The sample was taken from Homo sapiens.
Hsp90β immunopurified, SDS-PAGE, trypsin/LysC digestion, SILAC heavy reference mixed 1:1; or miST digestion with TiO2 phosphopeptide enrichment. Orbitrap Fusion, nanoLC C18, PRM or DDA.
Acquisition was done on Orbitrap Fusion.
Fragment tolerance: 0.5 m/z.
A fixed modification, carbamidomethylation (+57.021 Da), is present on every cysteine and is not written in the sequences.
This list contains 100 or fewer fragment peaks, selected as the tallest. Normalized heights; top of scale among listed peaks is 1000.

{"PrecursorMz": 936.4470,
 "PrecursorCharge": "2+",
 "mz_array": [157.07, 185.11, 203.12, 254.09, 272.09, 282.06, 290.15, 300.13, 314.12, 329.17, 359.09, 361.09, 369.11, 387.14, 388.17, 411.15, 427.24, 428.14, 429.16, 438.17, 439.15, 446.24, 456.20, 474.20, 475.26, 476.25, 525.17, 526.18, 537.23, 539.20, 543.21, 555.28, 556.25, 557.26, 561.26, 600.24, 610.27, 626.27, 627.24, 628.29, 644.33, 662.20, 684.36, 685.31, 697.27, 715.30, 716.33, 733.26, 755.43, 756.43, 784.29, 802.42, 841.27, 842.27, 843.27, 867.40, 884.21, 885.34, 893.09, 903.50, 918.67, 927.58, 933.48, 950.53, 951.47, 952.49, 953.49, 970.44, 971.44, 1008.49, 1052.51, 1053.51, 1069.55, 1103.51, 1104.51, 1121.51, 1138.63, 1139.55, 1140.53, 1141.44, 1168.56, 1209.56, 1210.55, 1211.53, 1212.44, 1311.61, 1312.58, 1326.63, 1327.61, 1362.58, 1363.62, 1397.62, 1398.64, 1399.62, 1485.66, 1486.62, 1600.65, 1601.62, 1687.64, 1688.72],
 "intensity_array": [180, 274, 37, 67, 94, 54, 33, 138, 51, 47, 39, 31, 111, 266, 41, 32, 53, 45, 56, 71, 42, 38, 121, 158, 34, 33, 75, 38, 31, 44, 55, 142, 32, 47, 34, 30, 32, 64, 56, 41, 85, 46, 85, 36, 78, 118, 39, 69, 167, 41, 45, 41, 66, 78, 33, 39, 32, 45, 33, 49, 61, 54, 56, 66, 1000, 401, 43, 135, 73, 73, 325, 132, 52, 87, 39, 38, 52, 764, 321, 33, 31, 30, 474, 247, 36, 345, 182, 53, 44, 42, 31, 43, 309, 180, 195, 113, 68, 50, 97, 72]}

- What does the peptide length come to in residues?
  Peptide length = 18 residues.

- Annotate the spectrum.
  a2+ (157.07), y1+ or b2+ (185.11), b3-H2O+ (254.09), b3+ (272.09), y2+ (314.12), a4+ (359.09), b4-H2O+ (369.11), b4+ (387.14), b4+ 13C (388.17), y3+ (427.24), a5+ (446.24), b5-H2O+ (456.20), b5+ (474.20), b5+ 13C (475.26), y4-H2O+ (537.23), b6-H2O+ (543.21), y4+ (555.28), y4+ 13C (556.25), b6+ (561.26), b7-H2O+ (644.33), b7+ (662.20), y5+ (684.36), y5+ 13C (685.31), b8-H2O+ (715.30), b8-H2O+ 13C (716.33), b8+ (733.26), y6+ (755.43), y6+ 13C (756.43), b9-H2O+ (802.42), y17++ (893.09), y8-H2O+ (933.48), y8+ (951.47), y8+ 13C (952.49), y9+ (1052.51), y9+ 13C (1053.51), y10-H2O+ (1121.51), y10+ (1139.55), y10+ 13C (1140.53), y11+ (1210.55), y11+ 13C (1211.53), y12+ (1311.61), y12+ 13C (1312.58), y13+ (1398.64), y13+ 13C (1399.62), y14+ (1485.66), y14+ 13C (1486.62), y15+ (1600.65), y15+ 13C (1601.62), b17+ or y16+ (1687.64)

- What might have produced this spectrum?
  - SPSDSSTASTPVAEQIER(+10) (confidence 99%)

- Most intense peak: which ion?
  The ion y8+ accounts for m/z 951.47: the last 8 residues (PVAEQIER), charge 1+.

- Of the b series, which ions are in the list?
  b3, b4, b5, b6, b7 and b8.

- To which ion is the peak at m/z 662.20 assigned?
  m/z: 662.20 | Ion: b7+ | Description: the first 7 residues (SPSDSST), charge 1+